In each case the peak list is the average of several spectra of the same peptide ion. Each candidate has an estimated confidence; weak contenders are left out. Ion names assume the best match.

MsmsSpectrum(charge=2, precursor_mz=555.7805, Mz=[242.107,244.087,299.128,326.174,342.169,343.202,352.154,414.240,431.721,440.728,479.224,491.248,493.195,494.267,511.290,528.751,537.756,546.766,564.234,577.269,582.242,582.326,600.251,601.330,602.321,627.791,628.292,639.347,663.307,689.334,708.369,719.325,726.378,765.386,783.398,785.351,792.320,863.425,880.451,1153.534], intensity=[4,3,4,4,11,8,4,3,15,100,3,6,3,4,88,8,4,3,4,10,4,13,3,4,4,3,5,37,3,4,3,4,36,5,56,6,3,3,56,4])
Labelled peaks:
440.728,y10²⁺
511.290,y5
783.398,y9
880.451,y10
639.347,y7
726.378,y8
431.721,y10-H2O²⁺
582.326,y6
343.202,y3
491.248,y11²⁺
765.386,y9-H2O
299.128,int. PGSG
582.242,b7-H2O
242.107,int. PGS
494.267,y5-NH3
326.174,y3-NH3
708.369,y8-H2O
600.251,b7
414.240,y4
863.425,y10-NH3
546.766,precursor-H2O²⁺
What it could be:
1. ETPGSGAPAPAR - 0.99
PTMs: none
Chemical formula: C46H75N15O17
Backbone bonds with an ion: 9 of 11
Stretches of unproven order: P10-R12

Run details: This sample is of Zea mays origin. The data were collected using CID fragmentation.